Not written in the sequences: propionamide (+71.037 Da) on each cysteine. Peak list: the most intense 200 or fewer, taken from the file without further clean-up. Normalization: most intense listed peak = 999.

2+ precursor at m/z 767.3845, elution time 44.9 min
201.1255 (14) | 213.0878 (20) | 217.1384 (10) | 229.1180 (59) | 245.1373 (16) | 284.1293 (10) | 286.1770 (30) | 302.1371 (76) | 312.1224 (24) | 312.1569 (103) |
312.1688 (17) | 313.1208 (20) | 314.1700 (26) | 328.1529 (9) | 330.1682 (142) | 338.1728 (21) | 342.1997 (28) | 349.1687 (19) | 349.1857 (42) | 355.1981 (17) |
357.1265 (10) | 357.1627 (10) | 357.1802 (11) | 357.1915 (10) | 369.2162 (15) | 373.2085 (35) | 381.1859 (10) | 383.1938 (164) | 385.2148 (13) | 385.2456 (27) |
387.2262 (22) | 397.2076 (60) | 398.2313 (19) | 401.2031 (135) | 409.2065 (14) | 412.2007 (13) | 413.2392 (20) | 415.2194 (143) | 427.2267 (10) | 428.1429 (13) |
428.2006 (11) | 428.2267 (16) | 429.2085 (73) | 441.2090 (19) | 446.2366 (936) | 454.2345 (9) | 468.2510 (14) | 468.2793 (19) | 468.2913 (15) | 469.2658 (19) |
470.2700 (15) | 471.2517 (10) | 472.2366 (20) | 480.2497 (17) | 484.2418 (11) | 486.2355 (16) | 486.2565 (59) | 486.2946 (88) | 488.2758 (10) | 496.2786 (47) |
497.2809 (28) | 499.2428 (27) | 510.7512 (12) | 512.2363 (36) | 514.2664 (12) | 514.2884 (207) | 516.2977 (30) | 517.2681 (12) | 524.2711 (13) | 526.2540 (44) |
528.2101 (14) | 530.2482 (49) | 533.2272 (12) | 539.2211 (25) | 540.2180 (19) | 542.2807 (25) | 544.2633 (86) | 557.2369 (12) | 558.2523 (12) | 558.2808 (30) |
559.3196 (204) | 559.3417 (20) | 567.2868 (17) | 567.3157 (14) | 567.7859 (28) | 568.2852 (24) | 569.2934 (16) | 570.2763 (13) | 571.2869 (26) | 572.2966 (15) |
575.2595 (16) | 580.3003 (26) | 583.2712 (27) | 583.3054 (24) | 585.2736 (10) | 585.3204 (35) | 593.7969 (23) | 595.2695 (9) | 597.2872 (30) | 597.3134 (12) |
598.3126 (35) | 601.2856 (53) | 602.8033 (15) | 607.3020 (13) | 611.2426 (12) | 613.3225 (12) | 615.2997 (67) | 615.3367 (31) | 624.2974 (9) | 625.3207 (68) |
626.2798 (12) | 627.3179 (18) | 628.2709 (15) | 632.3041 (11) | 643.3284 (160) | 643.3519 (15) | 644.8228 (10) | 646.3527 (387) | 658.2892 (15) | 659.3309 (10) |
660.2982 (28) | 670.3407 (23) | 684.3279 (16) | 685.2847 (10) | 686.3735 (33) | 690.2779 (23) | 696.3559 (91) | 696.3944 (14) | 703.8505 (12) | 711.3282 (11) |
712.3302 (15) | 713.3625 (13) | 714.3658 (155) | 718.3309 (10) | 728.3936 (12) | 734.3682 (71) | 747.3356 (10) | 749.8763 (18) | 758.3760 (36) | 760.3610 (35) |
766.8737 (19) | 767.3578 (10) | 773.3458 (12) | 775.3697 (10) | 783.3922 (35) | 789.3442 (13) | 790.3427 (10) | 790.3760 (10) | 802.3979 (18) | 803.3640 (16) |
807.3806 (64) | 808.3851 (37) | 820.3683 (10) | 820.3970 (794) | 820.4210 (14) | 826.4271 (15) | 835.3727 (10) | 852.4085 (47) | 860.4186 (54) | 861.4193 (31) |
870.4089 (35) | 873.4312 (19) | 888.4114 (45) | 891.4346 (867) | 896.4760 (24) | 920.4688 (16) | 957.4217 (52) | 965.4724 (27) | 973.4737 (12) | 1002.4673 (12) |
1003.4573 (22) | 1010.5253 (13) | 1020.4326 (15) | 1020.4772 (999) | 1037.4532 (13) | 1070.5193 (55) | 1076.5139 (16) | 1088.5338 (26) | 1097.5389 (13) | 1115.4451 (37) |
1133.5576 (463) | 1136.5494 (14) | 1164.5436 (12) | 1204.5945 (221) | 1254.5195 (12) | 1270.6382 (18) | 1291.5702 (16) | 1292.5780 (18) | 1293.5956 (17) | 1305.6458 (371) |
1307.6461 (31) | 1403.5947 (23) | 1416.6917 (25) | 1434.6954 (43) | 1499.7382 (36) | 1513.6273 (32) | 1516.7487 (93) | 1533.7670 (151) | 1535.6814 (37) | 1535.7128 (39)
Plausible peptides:
1. VETALEACSLPSSR - 99%
Modified residues: only the fixed ones
Formula: C63H108N18O24S
Cleavages seen: 11 of 13
Stretches of unproven order: S12-R14
What each peak is:
| m/z | ion |
|---|---|
| 349.1857 | y3 |
| 446.2366 | y4 |
| 559.3196 | y5 |
| 646.3527 | y6 |
| 820.3970 | y7 |
| 891.4346 | y8 |
| 1020.4772 | y9 |
| 1133.5576 | y10 |
| 567.2868 | y10++ |
| 1204.5945 | y11 |
| 602.8033 | y11++ |
| 1305.6458 | y12 |
| 1434.6954 | y13 |
| 229.1180 | b2 |
| 330.1682 | b3 |
| 401.2031 | b4 |
| 514.2884 | b5 |
| 643.3284 | b6 |
| 714.3658 | b7 |
| 888.4114 | b8 |
| 1088.5338 | b10 |
| 428.2267 | y4-H2O |
| 429.2085 | y4-NH3 |
| 803.3640 | y7-NH3 |
| 873.4312 | y8-H2O |
| 1002.4673 | y9-H2O |
| 1003.4573 | y9-NH3 |
| 558.2808 | y10-H2O++ |
| 593.7969 | y11-H2O++ |
| 312.1569 | b3-H2O |
| 383.1938 | b4-H2O |
| 496.2786 | b5-H2O |
| 625.3207 | b6-H2O |
| 696.3559 | b7-H2O |
| 870.4089 | b8-H2O |
| 1070.5193 | b10-H2O |
| 201.1255 | a2 |
| 373.2085 | a4 |
| 486.2946 | a5 |
| 615.3367 | a6 |
| 686.3735 | a7 |
| 860.4186 | a8 |
| 758.3760 | p-H2O++ |
| 1533.7670 | p |
| 286.1770 | internal TAL |
| 302.1371 | internal ETA |
| 314.1700 | internal ALE |
| 415.2194 | internal ETAL |
| 497.2809 | b5-H2O isotope |
| 861.4193 | a8 isotope |

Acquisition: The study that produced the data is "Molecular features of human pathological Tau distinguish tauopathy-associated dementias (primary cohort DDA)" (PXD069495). The sample comes from Homo sapiens. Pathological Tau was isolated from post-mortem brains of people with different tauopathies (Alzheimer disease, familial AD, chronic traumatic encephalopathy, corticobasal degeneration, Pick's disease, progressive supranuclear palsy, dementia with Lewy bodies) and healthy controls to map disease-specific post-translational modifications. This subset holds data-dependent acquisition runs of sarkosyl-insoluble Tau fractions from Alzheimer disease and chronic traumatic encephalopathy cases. Sample details: material: cerebral cortex; clinical group: chronic traumatic encephalopathy; extract: sarkosyl-insoluble fraction. Peptides were generated by digestion with trypsin. Data were collected on timsTOF Pro.